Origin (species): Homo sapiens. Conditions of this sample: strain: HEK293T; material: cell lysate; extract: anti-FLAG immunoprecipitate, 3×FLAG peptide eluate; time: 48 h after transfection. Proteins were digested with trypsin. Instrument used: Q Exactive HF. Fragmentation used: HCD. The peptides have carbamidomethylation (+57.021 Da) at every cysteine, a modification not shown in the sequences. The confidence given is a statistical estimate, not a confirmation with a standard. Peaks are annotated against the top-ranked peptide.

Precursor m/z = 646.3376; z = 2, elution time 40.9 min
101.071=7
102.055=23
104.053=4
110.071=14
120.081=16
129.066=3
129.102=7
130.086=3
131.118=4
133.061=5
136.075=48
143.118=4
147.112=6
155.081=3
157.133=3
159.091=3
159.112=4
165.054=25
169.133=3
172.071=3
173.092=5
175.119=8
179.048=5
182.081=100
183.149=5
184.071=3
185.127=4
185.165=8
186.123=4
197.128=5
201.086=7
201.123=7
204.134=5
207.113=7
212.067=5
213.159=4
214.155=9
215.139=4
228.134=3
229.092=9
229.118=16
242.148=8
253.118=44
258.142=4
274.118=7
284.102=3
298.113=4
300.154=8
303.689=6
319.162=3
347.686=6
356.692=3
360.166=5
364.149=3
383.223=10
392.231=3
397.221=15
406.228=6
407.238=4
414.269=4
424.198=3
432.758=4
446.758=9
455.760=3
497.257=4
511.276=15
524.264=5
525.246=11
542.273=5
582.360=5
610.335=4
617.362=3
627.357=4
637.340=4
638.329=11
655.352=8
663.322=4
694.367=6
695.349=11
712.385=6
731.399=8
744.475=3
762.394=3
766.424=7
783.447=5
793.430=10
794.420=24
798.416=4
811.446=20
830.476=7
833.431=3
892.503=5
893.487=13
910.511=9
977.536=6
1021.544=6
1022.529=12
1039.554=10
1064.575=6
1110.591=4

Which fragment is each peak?
182.081	y1
136.075	imm. Y
253.118	y2
794.420	b7-NH3
102.055	imm. E
811.446	b7
229.118	internal VE
397.221	b7-H2O²⁺
511.276	b9-H2O²⁺
110.071	imm. H
893.487	b8-NH3
1022.529	b9-NH3
525.246	b4-NH3
695.349	b6-NH3
638.329	b5-NH3
793.430	b7-H2O
1039.554	b9
446.758	b8-H2O²⁺
214.155	a2
910.511	b8
300.154	internal VEA
242.148	b2
655.352	b5
201.086	internal EA
101.071	a1
201.123	internal VE-CO
406.228	b7²⁺
694.367	b6-H2O
347.686	b6-H2O²⁺
1021.544	b9-H2O
783.447	a7
542.273	b4
524.264	b4-H2O
173.092	internal EA-CO
892.503	b8-H2O
627.357	a5
407.238	internal HLGV
1110.591	b10
364.149	y3-H2O
356.692	b6²⁺
455.760	b8²⁺

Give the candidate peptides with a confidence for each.
QLYHLGVVEAY
Est. probability: 99%

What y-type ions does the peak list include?
y1 and y2.

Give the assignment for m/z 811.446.
The ion b7 gives the peak at m/z 811.446; it corresponds to the first 7 residues (QLYHLGV), charge 1+.